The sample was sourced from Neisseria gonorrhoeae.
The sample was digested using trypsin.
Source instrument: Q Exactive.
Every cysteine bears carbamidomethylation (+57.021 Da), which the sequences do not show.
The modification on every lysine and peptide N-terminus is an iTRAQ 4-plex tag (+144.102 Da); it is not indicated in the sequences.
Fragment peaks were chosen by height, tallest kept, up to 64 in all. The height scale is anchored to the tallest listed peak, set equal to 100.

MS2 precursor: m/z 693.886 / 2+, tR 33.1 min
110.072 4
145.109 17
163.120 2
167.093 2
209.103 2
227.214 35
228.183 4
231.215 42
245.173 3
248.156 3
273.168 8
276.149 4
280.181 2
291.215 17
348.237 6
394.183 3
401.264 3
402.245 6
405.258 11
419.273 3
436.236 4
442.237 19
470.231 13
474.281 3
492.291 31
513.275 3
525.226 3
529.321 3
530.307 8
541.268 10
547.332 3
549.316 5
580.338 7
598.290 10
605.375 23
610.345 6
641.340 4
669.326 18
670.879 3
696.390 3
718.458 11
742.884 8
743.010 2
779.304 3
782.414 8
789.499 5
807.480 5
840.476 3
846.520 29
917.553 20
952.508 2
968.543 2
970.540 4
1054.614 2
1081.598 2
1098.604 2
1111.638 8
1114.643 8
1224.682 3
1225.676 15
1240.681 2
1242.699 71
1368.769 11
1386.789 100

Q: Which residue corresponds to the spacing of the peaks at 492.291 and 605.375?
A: It works out to 113.084, which fits leucine or isoleucine (L/I) (residue mass 113.084).

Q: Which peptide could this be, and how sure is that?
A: {"MGHAGAIISGGK": "90%"}

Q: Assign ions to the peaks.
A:
- 110.07: imm(H)
- 145.11: tag ion
- 248.16: a1
- 276.15: b1
- 291.22: y1
- 348.24: y2
- 405.26: y3
- 442.24: a3
- 470.23: b3
- 474.28: y4-H2O
- 492.29: y4
- 513.28: a4
- 541.27: b4
- 598.29: b5
- 605.38: y5
- 669.33: b6
- 718.46: y6
- 782.41: b7
- 789.50: y7
- 846.52: y8
- 917.55: y9
- 1054.61: y10
- 1111.64: y11